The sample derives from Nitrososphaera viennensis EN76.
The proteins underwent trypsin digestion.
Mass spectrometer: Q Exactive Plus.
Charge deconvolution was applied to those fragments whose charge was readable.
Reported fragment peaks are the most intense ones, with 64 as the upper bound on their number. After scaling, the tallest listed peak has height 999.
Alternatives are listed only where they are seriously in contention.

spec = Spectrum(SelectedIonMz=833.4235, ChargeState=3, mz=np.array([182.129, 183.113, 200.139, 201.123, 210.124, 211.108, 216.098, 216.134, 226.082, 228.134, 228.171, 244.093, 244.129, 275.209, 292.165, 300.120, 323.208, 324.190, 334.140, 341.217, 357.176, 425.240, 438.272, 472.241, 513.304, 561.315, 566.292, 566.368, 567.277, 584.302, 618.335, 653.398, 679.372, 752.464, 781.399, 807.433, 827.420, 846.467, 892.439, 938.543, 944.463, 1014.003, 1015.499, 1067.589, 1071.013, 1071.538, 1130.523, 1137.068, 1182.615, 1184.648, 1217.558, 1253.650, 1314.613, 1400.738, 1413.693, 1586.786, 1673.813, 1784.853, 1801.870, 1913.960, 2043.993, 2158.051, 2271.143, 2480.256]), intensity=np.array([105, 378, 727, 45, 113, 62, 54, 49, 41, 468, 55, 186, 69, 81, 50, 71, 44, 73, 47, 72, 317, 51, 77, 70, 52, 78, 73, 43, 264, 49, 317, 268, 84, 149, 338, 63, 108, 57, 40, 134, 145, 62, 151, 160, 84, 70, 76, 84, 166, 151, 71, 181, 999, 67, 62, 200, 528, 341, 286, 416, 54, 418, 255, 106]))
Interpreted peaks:
m/z 275.209: y_2 +KK
m/z 438.272: y_3 +Y
m/z 566.368: y_4 +K
m/z 653.398: y_5 +S
m/z 752.464: y_6 +V
m/z 938.543: y_7 +W
m/z 1067.589: y_8 +E
m/z 1182.615: y_9 +D
m/z 1253.650: y_10 +A
m/z 1400.738: y_11 +F
m/z 1586.786: y_13 +GE
m/z 1673.813: y_14 +S
m/z 1801.870: y_15 +Q
m/z 2043.993: y_17 +EI
m/z 2158.051: y_18 +N
m/z 2271.143: y_19 +L
m/z 228.134: b_2 +QV
m/z 341.217: b_3 +L
m/z 584.302: b_5 +NE
m/z 618.335: y_10-H2O 2+
m/z 1784.853: y_15-NH3
m/z 892.439: y_15-H2O 2+
m/z 1014.003: y_17-NH3 2+
m/z 1071.013: y_18-NH3 2+
m/z 210.124: b_2-H2O
m/z 211.108: b_2-NH3
m/z 323.208: b_3-H2O
m/z 324.190: b_3-NH3
m/z 566.292: b_5-H2O
m/z 567.277: b_5-NH3
m/z 679.372: b_6-H2O
m/z 807.433: b_7-H2O
m/z 200.139: a_2
m/z 827.420: p-H2O 3+
m/z 216.098: internal-QS
m/z 216.134: internal-SK
m/z 226.082: internal-NE-H2O
m/z 244.093: internal-NE
m/z 292.165: internal-KY
m/z 334.140: internal-GEF
m/z 357.176: internal-LNE
Candidates, best first:
#1 QVLNEIQSGEFADEWVSKYKK: 99%
Modified residues: none | Theoretical neutral mass: 2497.2489 Da | Mass error: -0.1 ppm | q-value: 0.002 | Source protein: Ketol-acid reductoisomerase (NADP(+)) (ilvC, A0A060HPS6) | Location: 278-298 | Order not fixed by the main ion series: Q1-V2, G9-E10